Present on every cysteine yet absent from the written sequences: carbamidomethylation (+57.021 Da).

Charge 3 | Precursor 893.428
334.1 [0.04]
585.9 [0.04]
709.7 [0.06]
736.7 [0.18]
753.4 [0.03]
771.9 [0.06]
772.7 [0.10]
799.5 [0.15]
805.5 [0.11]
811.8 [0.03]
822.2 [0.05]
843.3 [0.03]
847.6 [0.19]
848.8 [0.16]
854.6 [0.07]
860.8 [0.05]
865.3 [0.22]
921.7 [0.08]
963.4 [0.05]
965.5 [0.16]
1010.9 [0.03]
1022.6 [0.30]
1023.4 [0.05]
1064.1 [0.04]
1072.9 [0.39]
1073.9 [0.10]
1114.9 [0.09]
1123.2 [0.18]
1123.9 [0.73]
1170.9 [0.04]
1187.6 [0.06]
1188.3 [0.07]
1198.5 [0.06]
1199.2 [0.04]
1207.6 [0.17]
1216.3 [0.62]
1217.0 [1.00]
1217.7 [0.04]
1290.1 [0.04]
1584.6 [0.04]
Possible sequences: {"VFGETTNSLSVAWDHADGPVQQ(+0.98)YR": "40%", "VFGETTNSLSVAWDHADGPVQ(+0.98)QYR": "35%", "VFGETTN(+0.98)SLSVAWDHADGPVQQYR": "5%"}
Positional isomers that this scan does not fully resolve.
From protein: Collagen alpha-1(XII) chain (COL12A1, F1N401)
Taxon: Bos taurus
Peak annotations (first sequence): 736.7 y12^2, 772.7 y13^2, 805.5 y22-H2O^3, 822.2 y14^2, 865.3 y15^2, 963.4 y8, 965.5 y17^2, 1022.6 y18^2, 1064.1 y19-H2O^2, 1072.9 y19^2, 1114.9 y20-H2O^2 or y20-NH3^2, 1123.9 y20^2, 1188.3 y21^2, 1207.6 y22-H2O^2, 1217.0 y22^2, 1290.1 y23^2

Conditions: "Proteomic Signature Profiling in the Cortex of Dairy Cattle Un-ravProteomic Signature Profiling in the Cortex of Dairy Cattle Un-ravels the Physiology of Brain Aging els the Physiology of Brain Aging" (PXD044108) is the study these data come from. Derived from Bos taurus. Experimental condition: material: brain cortex; health: healthy; treatment: aged (16-24 years). Proteins were proteolysed with trypsin. Spectra were recorded on LTQ Orbitrap using CID fragmentation. Fragment m/z values are accurate only to about 0.5.